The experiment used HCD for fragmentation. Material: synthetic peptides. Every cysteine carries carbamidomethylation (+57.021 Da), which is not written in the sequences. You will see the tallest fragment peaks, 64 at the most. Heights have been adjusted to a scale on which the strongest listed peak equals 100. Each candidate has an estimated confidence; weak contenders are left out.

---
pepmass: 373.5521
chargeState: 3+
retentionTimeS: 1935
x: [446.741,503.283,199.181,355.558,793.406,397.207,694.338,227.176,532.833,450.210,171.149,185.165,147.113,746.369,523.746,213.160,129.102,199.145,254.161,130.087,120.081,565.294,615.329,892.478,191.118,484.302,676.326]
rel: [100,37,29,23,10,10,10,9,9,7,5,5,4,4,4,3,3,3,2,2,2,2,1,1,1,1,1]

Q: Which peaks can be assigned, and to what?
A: 147.113 (y1) | 565.294 (y4) | 694.338 (y5) | 793.406 (y6) | 397.207 (y6++) | 892.478 (y7) | 446.741 (y7++) | 503.283 (y8++) | 227.176 (b2) | 129.102 (y1-H2O) | 130.087 (y1-NH3) | 676.326 (y5-H2O) | 199.181 (a2) | 171.149 (internal VV-CO) | 185.165 (internal IV-CO) | 199.145 (internal VV) | 213.160 (internal IV)

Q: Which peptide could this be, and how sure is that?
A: IIVVERMMK, probability 99%

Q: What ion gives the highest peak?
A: m/z 446.741 is identified as y7++, representing the last 7 residues (VVERMMK), charge 2+.

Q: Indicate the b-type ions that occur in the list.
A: b2.